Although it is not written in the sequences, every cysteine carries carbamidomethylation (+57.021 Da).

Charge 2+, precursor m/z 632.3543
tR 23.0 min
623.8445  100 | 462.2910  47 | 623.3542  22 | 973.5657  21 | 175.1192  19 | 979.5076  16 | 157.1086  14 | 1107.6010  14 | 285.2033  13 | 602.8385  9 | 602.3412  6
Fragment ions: 623.84 [p-NH3 2+], 623.35 [p-H2O 2+], 175.12 [y1], 979.51 [y9], 157.11 [y1-H2O], 1107.60 [y10], 285.20 [b2]
Peptide: RKPHQLSGGQR (90%)
Modifications: none | Mass error: -1.2 ppm | Matched intensity: 71% | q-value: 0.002 | Protein match: Spermidine/putrescine import ATP-binding protein PotA (spuF, Q88CK1) | Position in protein: 148-158 | Protein's organism: Pseudomonas putida | Neutral mass: 1262.694 Da

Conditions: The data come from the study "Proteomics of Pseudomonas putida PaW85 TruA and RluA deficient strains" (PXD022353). Organism: Pseudomonas putida KT2440. Proteins were subjected to digestion with trypsin. Instrument = LTQ Orbitrap XL.